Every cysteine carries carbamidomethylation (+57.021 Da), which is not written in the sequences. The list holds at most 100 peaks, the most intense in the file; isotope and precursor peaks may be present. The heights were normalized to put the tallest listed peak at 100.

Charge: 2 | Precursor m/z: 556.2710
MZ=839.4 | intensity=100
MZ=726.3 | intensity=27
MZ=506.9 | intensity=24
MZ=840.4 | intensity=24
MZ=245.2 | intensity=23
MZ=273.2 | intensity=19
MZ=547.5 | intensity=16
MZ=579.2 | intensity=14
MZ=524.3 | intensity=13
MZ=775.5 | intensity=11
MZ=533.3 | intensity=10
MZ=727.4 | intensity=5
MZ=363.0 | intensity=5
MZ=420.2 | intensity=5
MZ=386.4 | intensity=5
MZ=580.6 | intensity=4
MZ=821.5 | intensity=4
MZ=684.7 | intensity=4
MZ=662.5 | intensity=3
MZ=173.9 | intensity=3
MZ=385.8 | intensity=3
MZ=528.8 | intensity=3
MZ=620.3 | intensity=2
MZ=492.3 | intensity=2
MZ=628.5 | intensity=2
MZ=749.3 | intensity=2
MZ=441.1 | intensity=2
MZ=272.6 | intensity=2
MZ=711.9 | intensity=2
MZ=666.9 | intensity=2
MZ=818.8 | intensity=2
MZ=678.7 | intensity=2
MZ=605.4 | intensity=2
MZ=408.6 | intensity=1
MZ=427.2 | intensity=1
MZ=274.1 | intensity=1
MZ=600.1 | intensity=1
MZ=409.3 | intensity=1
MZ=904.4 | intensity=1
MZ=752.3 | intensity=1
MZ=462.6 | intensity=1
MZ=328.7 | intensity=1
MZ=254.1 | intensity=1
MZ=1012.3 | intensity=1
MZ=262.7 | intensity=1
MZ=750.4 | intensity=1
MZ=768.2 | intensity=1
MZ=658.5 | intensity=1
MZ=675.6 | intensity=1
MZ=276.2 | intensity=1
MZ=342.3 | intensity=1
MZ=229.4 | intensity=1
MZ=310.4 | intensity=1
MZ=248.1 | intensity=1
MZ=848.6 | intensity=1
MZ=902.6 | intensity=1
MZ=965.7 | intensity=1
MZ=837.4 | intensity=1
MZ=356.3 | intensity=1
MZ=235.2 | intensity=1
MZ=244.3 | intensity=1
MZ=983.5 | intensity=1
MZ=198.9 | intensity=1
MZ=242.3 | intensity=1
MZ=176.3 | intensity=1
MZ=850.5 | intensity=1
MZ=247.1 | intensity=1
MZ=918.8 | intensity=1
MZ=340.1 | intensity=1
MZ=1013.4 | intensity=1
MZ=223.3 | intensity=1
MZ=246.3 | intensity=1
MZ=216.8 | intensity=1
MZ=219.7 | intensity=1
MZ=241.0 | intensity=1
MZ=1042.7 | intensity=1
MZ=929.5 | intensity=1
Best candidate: unassigned

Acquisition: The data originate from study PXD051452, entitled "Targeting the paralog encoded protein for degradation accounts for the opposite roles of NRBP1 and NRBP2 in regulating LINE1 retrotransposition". The sample was sourced from Homo sapiens. For digestion, trypsin was used. MS2 resolution: low (0.5 m/z tolerance).